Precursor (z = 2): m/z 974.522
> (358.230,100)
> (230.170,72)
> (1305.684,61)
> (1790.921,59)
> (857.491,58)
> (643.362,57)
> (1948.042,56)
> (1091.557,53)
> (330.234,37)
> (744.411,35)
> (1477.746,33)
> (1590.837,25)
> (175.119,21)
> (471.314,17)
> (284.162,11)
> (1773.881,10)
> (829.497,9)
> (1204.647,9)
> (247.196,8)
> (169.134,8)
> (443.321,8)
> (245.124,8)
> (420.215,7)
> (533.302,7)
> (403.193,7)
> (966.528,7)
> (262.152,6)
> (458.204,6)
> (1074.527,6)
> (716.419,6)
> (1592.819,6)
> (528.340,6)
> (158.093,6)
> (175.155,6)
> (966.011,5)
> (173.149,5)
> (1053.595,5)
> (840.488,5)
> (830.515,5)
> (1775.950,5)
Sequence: (+229.16)-QIGDTLPVSC(+71.04)TISASR
How sure: confident, 99%
Modified residues: a TMT 6/10/11-plex tag on the N-terminus and propionamide on C10; Explained intensity: 85%; Bonds covered: 11 of 15; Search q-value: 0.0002; Protein: CD166 antigen (Alcam, Q61490); Measured neutral mass: 1947.029 Da; Stretches of unproven order: P7-V8, S9-T11, S13-A14
Peak annotations: y1 (175.119) | y2 (262.152) | y4 (420.215) | y5 (533.302) | y10 (1091.557) | y11 (1204.647) | y12 (1305.684) | y14 (1477.746) | y15 (1590.837) | b1 (358.230) | b2 (471.314) | b3 (528.340) | b4 (643.362) | b5 (744.411) | b6 (857.491) | b8 (1053.595) | y1-17 (158.093) | y2-17 (245.124) | y4-17 (403.193) | y10-17 (1074.527) | a1 (330.234) | a2 (443.321) | a5 (716.419) | a6 (829.497) | precursor-17^2 (966.011) | precursor (1948.042) | PVS internal (284.162) | tag ion (230.170)

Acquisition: Organism of origin: Mus musculus. Conditions of this sample: material: brain myelin; mixed conditions: wild type and FA2H knockout at 6, 13 and 17 months. The protein sample was treated with trypsin for digestion. MS/MS acquired on LTQ Orbitrap Velos. Fragment peaks have been charge-reduced to 1+ wherever their charge could be determined.